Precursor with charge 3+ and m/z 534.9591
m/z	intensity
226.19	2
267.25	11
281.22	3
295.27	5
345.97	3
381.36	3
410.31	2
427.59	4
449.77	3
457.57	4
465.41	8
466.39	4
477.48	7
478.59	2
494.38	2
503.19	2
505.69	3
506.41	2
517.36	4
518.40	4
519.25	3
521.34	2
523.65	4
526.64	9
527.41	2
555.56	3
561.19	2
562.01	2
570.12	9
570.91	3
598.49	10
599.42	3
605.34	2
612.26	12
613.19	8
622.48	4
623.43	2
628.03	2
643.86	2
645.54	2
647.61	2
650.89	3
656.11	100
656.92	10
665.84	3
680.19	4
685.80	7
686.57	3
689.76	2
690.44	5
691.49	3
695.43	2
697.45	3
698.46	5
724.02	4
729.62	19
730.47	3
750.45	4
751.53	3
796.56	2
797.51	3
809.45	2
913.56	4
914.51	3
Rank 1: HTLIPQYQQLFSK
Match confidence: firm
PTMs: none
Molecular formula: C75H115N19O20
Mass error: -0.7 ppm
Intensity explained: 15%
Backbone bonds with an ion: 6 of 12
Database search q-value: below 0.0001
Neutral mass: 1601.855 Da
Annotated peaks:
226.19	2	n/a
267.25	11	n/a
281.22	3	n/a
295.27	5	n/a
345.97	3	n/a
381.36	3	y3
410.31	2	n/a
427.59	4	n/a
449.77	3	n/a
457.57	4	n/a
465.41	8	b4
466.39	4	n/a
477.48	7	n/a
478.59	2	n/a
494.38	2	y4
503.19	2	n/a
505.69	3	n/a
506.41	2	n/a
517.36	4	n/a
518.40	4	n/a
519.25	3	n/a
521.34	2	n/a
523.65	4	n/a
526.64	9	n/a
527.41	2	n/a
555.56	3	n/a
561.19	2	n/a
562.01	2	n/a
570.12	9	y9²⁺
570.91	3	n/a
598.49	10	n/a
599.42	3	n/a
605.34	2	n/a
612.26	12	b10²⁺
613.19	8	n/a
622.48	4	y5
623.43	2	n/a
628.03	2	n/a
643.86	2	n/a
645.54	2	n/a
647.61	2	n/a
650.89	3	n/a
656.11	100	n/a
656.92	10	n/a
665.84	3	n/a
680.19	4	n/a
685.80	7	n/a
686.57	3	n/a
689.76	2	n/a
690.44	5	b6
691.49	3	n/a
695.43	2	n/a
697.45	3	n/a
698.46	5	n/a
724.02	4	n/a
729.62	19	n/a
730.47	3	n/a
750.45	4	y6
751.53	3	n/a
796.56	2	n/a
797.51	3	n/a
809.45	2	n/a
913.56	4	y7
914.51	3	y7 M+1

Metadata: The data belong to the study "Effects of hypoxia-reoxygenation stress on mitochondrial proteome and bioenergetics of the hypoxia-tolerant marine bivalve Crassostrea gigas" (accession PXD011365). Organism(s): Magallana gigas. Conditions of this sample: material: gill mitochondria; extract: phosphoprotein-enriched mitochondrial proteins. Proteins were digested with trypsin. Low-resolution MS/MS; allow 0.5 m/z on fragment masses.